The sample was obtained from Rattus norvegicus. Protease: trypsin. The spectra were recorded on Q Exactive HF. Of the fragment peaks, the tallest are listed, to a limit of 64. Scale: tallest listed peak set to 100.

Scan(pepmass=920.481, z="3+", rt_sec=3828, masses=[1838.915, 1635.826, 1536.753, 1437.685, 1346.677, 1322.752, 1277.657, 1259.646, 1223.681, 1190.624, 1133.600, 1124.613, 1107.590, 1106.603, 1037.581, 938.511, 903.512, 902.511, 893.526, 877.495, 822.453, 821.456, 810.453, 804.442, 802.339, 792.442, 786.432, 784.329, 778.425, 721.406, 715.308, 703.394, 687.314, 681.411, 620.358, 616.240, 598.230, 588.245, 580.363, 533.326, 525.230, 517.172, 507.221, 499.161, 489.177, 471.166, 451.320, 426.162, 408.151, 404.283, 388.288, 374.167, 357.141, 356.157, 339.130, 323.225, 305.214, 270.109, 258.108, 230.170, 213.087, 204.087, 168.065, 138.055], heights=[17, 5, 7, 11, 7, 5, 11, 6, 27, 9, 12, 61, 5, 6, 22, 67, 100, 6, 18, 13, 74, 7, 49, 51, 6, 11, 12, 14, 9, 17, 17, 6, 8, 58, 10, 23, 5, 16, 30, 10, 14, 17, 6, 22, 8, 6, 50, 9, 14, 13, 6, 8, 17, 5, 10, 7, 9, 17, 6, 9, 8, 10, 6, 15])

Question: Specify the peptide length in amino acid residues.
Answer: 20 amino acid residues.

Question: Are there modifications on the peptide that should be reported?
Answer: Yes, record a TMTpro tag on the N-terminus, carbamidomethylation on C11 and a TMTpro tag on K20.

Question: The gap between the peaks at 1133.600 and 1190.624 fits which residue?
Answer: The interval measures 57.024 and matches glycine (G), residue mass 57.021.

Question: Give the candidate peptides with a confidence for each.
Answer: (tmtpro)-VESTTVPDGSC(cam)VVSVQETEK(tmtpro)
Confidence: 99%

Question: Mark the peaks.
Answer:
213.087  int PD
258.108  int QE
270.109  int PDG
305.214  whole tag
357.141  int PDGS
404.283  b(1)
451.320  y(1)
517.172  int PDGSC(cam)
533.326  b(2)
580.363  y(2)
616.240  int PDGSC(cam)V
620.358  b(3)
681.411  y(3)
703.394  b(4)-H2O
721.406  b(4)
792.442  y(4)-H2O
804.442  b(5)-H2O
810.453  y(4)
822.453  b(5)
903.512  b(6)-H2O
938.511  y(5)
1037.581  y(6)
1106.603  y(7)-H2O
1107.590  y(7)-NH3
1124.613  y(7)
1133.600  b(8)
1190.624  b(9)
1223.681  y(8)
1259.646  b(10)-H2O
1277.657  b(10)
1322.752  y(9)
1437.685  b(11)
1536.753  b(12)
1635.826  b(13)
1838.915  y(14)

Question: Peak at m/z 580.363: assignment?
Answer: m/z 580.363: y(2), the last 2 residues (EK), charge 1+.